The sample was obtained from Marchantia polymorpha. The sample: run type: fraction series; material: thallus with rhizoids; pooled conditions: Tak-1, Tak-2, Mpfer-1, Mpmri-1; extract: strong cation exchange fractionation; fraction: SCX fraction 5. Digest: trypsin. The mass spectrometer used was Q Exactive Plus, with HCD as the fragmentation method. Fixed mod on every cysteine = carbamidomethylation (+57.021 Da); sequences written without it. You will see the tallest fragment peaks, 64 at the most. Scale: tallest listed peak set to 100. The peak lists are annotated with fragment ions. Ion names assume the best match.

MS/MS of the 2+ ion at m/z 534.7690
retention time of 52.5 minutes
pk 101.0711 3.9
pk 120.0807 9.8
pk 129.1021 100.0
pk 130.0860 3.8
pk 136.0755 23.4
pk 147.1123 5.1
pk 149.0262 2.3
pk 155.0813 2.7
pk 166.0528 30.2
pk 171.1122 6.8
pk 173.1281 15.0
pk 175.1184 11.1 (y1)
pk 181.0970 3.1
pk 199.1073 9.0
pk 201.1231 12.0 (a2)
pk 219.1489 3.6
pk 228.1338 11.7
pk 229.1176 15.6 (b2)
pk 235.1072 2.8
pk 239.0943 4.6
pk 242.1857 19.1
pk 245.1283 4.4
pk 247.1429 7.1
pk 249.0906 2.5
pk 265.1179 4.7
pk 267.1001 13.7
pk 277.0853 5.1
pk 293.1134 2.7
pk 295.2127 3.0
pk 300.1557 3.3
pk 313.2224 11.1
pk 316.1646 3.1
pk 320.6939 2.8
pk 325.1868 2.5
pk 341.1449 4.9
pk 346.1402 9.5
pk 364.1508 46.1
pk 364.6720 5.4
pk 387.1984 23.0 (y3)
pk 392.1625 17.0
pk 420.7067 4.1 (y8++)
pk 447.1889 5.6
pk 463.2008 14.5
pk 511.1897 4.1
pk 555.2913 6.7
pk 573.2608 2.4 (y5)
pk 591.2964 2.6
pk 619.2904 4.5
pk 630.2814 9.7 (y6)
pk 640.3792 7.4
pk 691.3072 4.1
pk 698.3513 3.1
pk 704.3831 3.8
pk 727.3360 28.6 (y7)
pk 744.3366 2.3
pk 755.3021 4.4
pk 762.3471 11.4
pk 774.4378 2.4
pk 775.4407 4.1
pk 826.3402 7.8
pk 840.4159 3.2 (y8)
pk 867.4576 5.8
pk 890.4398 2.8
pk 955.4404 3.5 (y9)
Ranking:
- IDLPGADPDR | 0.99
Monoisotopic mass: 1067.5247 Da
Error: -1.2 ppm
Matched intensity: 18%
Bond coverage: 7 of 9
Measured neutral mass: 1067.523 Da